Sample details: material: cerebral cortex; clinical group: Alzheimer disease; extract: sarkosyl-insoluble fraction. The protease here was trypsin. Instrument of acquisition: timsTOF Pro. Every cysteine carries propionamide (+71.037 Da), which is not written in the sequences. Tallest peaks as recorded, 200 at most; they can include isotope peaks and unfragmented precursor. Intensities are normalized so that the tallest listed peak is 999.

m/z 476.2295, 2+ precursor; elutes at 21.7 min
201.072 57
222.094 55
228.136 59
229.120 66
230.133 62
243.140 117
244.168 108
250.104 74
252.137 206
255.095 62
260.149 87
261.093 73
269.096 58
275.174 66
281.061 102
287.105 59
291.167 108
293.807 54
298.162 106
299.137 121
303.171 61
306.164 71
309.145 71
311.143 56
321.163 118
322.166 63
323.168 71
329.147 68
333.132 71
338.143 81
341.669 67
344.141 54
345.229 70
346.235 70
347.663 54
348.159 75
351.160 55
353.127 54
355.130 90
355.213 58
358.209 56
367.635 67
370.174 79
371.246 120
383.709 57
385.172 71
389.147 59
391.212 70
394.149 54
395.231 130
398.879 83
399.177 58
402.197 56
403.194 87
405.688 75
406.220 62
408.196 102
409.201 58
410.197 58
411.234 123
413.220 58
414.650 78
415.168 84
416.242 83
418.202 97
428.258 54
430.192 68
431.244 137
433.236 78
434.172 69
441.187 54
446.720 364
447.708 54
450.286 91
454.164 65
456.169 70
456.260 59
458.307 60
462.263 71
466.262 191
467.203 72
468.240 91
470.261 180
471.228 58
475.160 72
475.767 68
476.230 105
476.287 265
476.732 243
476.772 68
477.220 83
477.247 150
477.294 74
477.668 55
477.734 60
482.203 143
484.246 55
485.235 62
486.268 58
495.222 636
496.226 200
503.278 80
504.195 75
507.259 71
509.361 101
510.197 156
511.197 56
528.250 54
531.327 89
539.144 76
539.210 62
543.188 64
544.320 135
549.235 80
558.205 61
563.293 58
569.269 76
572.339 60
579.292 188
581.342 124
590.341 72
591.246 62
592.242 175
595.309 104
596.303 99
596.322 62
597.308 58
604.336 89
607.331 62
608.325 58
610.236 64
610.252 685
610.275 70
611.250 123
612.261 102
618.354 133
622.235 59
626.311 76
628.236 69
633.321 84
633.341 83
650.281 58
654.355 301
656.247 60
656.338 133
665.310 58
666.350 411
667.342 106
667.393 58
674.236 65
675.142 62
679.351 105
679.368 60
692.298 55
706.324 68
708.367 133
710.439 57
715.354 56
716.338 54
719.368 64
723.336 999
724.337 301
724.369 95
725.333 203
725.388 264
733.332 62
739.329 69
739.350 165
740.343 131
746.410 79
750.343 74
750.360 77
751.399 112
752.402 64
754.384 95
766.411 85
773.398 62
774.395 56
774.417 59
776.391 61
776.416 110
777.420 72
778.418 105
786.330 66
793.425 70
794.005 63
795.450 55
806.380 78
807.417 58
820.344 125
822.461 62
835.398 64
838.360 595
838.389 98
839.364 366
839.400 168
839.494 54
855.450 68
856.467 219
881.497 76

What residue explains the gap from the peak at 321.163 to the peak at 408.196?
Difference 87.033, in line with serine (S) (residue mass 87.032).

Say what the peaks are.
321.163 y2, 408.196 y3, 495.222 y4, 610.252 y5, 723.336 y6, 838.360 y7, 229.120 b2, 592.242 y5-H2O, 820.344 y7-H2O, 476.230 parent++, 409.201 y3 isotope, 496.226 y4 isotope, 611.250 y5 isotope, 724.337 y6 isotope, 839.364 y7 isotope

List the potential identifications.
LDLDSSCK, very strong